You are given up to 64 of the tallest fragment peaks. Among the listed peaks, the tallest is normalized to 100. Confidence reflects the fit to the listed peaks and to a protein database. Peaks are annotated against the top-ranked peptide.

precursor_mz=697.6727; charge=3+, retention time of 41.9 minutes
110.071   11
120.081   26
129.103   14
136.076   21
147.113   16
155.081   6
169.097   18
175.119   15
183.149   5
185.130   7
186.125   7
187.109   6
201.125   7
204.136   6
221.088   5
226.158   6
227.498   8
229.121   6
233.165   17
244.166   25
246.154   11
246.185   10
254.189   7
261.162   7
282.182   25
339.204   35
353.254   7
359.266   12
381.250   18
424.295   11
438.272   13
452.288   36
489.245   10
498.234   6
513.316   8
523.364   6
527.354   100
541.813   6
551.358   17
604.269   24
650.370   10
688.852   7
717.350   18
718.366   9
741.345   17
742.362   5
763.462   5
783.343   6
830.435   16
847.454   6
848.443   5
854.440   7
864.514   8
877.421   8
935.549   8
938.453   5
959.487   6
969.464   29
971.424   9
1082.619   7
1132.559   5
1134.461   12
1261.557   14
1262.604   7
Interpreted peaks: 175.119: y1 | 246.154: y2 | 489.245: y4 | 604.269: y5 | 717.350: y6 | 830.435: y7 | 959.487: y8 | 498.234: b4 | 741.345: b7 | 854.440: b8 | 969.464: b9 | 1261.557: b11 | 136.076: imm Y
First choice: [Delta:H(2)C(2)]-RAEDGSVIDYELIDQDAR (confidence 65%); or anything else (confidence 35%)

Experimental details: The biological source of the sample is Bos taurus. Recorded for this sample: strain: Holstein; material: rumen epithelium. Protein cleavage by trypsin. Acquisition details: instrument Q Exactive HF, fragmentation HCD.